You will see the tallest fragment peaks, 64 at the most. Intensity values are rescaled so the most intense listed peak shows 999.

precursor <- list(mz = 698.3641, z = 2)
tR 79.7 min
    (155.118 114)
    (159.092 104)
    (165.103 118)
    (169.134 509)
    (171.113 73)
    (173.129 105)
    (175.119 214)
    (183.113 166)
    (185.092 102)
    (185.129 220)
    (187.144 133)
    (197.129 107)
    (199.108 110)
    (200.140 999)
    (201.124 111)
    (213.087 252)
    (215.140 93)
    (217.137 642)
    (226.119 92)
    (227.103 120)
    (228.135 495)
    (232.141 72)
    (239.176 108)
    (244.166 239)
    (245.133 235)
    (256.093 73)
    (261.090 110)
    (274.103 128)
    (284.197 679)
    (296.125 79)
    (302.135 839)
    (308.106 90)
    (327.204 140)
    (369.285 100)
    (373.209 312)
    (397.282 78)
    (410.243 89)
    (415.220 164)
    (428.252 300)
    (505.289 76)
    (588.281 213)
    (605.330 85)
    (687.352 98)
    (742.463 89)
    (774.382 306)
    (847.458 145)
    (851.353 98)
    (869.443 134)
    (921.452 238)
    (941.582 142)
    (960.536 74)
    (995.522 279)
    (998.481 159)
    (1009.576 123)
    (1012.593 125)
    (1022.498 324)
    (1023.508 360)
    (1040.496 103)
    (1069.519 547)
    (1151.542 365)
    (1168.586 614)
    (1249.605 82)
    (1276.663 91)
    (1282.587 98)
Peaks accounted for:
  373.209 y3 +PEK
  847.458 y7
  998.481 y8 +E[+21.9819]
  1069.519 y9 +A
  1168.586 y10 +V
  228.135 b2 +NI
  327.204 b3 +V
  1023.508 b9
  1249.605 b11 +PE
  200.140 a2
  995.522 a9
  284.197 IVA internal
Candidates, best first:
#1 NIVAEYTPLPEK with a sodium ion in place of a proton (+21.982 Da); the site is not settled (probable, 90%)
Precursor neutral mass: 1394.714 Da

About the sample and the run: For digestion, trypsin was used. The spectra were recorded on Q Exactive.